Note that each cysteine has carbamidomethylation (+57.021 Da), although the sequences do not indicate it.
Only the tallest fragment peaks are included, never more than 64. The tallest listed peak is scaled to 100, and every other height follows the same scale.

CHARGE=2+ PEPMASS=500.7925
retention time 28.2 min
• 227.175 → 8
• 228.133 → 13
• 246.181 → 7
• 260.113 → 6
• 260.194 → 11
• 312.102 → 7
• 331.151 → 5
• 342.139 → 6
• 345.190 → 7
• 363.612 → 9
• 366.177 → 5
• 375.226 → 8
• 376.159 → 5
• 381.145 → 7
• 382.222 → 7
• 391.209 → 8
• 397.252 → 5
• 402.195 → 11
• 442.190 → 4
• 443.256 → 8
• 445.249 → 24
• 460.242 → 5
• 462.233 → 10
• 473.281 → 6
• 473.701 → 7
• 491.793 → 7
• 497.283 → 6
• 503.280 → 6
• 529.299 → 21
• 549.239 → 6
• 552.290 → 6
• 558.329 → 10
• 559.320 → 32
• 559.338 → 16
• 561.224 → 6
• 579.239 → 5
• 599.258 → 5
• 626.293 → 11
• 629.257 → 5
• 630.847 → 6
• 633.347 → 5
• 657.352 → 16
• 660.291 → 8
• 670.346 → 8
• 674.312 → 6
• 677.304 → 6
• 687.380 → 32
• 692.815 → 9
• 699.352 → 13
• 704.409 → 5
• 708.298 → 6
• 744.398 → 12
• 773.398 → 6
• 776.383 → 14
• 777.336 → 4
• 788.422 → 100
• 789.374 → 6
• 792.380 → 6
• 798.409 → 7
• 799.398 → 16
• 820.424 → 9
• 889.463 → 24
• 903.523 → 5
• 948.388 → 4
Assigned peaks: 445.249 -> y4, 558.329 -> y5, 687.380 -> y6, 788.422 -> y7, 443.256 -> b4, 670.346 -> y6-NH3, 491.793 -> precursor-H2O++
Top hit: VLTELNGVR (secure)
Chemical formula: C43H77N13O14
Calculated monoisotopic mass: 999.5713 Da
Precursor mass error: -0.8 ppm
Backbone bonds with an ion: 4 of 8
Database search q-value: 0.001
From protein: Uncharacterized protein (CCNA_00236, A0A0H3C339)
Location: 334-342
Precursor neutral mass: 999.570 Da
Order not shown by the fragments: V1-L2, N6-R9

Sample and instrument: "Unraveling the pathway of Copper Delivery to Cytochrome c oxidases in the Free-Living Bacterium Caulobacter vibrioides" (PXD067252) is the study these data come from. The material is from Caulobacter vibrioides NA1000. Proteolytic enzyme: trypsin. Source instrument: timsTOF Pro.